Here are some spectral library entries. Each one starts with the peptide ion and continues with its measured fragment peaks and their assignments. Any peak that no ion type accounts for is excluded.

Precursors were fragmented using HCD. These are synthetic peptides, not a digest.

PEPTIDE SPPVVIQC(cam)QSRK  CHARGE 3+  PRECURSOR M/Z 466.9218
157.097[100] (a2)
197.128[92] (internal PV)
129.102[84] (y1-H2O)
169.133[84] (internal PV-CO)
806.392[60] (y6)
919.475[53] (y7)
1018.547[51] (y8)
296.197[48] (internal PVV)
678.331[40] (y5)
185.092[31] (b2)
789.365[17] (y6-NH3)
147.113[16] (y1)
607.840[13] (y10++)
460.244[13] (y7++)
130.087[12] (y1-NH3)
185.164[12] (internal VI-CO)
1001.531[12] (y8-NH3)
1117.615[12] (y9)
509.781[10] (y8++)
518.302[10] (y4)
395.189[10] (y6-NH3++)
390.247[8] (y3)
559.306[8] (y9++)
393.248[7] (internal PPVV)
902.459[7] (y7-NH3)
171.148[7] (internal VV-CO)
501.272[7] (y4-NH3)
403.701[6] (y6++)
133.042[6] (immonium C(cam))
199.144[6] (internal VV)
394.694[5] (y6-H2O++)
409.280[5] (internal PVVI)
101.070[5] (immonium Q)
788.381[5] (y6-H2O)
213.159[4] (internal VI)
112.087[4] (immonium R-NH3)
506.331[4] (internal PPVVI)
How sure: 0.99